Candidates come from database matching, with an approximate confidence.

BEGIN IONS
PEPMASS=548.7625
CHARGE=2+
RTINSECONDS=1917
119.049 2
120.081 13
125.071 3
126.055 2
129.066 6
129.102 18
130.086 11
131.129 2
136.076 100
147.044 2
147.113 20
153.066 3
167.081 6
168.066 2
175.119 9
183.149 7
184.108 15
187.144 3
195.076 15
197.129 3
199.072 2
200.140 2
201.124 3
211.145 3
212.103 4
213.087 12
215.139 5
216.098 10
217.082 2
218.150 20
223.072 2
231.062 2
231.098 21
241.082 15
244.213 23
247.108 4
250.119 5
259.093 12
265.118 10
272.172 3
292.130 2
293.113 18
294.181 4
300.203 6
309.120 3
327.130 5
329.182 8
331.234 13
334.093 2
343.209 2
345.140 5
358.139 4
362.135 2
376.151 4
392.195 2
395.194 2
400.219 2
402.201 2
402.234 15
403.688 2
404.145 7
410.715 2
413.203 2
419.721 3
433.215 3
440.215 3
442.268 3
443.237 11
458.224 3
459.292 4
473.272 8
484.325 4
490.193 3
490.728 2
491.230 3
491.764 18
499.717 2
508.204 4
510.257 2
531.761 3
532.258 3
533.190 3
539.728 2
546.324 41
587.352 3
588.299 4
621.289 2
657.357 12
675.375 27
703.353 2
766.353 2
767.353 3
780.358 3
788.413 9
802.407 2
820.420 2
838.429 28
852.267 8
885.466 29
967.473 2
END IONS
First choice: EEYESQIAK [confident]
Formula: C47H73N11O19
Calculated mass: 1095.5084 Da
Explained intensity: 53%
Cleavages seen: 7 of 8
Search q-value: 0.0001
Assignments:
- y1 +K, 147.113
- y2 +A, 218.150
- y3 +I, 331.234
- y4 +Q, 459.292
- y5 +S, 546.324
- y7 +YE, 838.429
- y7++, 419.721
- y8 +E, 967.473
- b2 +EE, 259.093
- y1-H2O, 129.102
- y1-NH3, 130.086
- y2-H2O, 200.140
- y2-NH3, 201.124
- y4-NH3, 442.268
- y6-H2O, 657.357
- y6-H2O++, 329.182
- y7-H2O, 820.420
- y7-H2O++, 410.715
- b2-H2O, 241.082
- b3-H2O, 404.145
- b4-H2O, 533.190
- a2, 231.098
- internal ES-H2O, 199.072
- internal SQ, 216.098
- internal ES, 217.082
- internal EY-CO, 265.118
- internal EY, 293.113
- internal ESQ-H2O, 327.130
- internal ESQ, 345.140
- internal SQIA, 400.219
- internal ESQI, 458.224
- internal YESQ, 508.204
- immonium Y, 136.076
Another precursor seems to contribute: NPPLSDAPGTK (2+, m/z 548.79): b2 212.103, y4 402.234, y5 473.272, y6 588.299, y8 788.413, y9 885.466

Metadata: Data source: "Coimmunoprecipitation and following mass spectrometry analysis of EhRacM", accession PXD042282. Source species: Entamoeba histolytica HM-1:IMSS. Conditions of this sample: strain: HM-1:IMSS; material: trophozoites; genotype: empty vector (pEhEx-HA mock); treatment: DSP crosslinking; medium: BIS medium; extract: anti-HA co-immunoprecipitation eluate. The digestion used trypsin. MS/MS acquired on Orbitrap Fusion Lumos.